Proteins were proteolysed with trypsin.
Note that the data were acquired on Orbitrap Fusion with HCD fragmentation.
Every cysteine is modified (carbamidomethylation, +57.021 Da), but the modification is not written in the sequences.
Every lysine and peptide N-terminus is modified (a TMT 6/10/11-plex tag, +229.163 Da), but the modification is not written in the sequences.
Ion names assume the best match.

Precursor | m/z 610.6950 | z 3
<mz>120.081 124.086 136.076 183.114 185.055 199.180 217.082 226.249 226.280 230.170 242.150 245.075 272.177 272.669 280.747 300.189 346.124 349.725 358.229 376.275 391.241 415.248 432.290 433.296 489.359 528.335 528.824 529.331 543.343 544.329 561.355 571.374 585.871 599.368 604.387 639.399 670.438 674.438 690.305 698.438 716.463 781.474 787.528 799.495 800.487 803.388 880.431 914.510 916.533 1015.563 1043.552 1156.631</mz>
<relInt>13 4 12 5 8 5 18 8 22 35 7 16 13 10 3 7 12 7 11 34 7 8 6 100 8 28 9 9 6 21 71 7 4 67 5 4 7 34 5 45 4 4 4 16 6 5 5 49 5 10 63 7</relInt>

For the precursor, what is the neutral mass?
The value is 1829.063 Da, the product of (m/z − 1.00728) and 3.

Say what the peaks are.
376.275 = y1 | 433.296 = y2 | 561.355 = y3 | 674.438 = y4 | 787.528 = y5 | 358.229 = b1 | 415.248 = b2 | 528.335 = b3 | 599.368 = b4 | 698.438 = b5 | 799.495 = b6 | 914.510 = b7 | 1043.552 = b8 | 1156.631 = b9 | 543.343 = y3-H2O | 544.329 = y3-NH3 | 272.669 = y3-NH3++ | 781.474 = b6-H2O | 571.374 = a4 | 670.438 = a5 | 1015.563 = a8 | 217.082 = TD internal | 242.150 = LQ internal | 245.075 = DE internal | 346.124 = TDE internal | 230.170 = whole tag

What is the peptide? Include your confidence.
QGLAVTDEILQGK, secure, 99%